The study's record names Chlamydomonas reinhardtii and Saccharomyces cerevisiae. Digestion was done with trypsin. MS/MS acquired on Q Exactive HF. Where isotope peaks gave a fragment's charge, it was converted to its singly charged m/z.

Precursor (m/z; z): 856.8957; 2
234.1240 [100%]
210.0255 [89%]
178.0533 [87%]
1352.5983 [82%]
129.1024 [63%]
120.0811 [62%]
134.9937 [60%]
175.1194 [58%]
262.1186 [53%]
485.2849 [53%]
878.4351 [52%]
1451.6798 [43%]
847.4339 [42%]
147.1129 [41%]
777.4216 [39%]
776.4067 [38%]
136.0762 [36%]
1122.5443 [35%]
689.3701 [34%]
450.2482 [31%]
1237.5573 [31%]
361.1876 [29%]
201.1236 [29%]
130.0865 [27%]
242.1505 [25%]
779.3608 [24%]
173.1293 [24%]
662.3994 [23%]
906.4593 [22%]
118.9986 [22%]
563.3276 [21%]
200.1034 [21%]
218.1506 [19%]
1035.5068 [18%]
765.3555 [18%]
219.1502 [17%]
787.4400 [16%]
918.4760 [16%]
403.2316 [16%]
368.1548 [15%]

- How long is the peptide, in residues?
  14 residues.

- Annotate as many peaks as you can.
  - 120.0811: immonium F
- 175.1194: y1
- 234.1240: a2
- 262.1186: b2
- 361.1876: b3
- 450.2482: y3
- 563.3276: y4
- 662.3994: y5
- 777.4216: y6
- 906.4593: y7
- 1035.5068: y8
- 1122.5443: y9
- 1237.5573: y10
- 1352.5983: y11
- 1451.6798: y12

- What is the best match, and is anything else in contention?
  NFVDDSEEDVIFQR 99%

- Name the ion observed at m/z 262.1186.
  m/z 262.1186: b2, the first 2 residues (NF), charge 1+.

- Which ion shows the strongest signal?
  The signal at m/z 234.1240 corresponds to a2, namely the first 2 residues (NF), charge 1+, minus CO.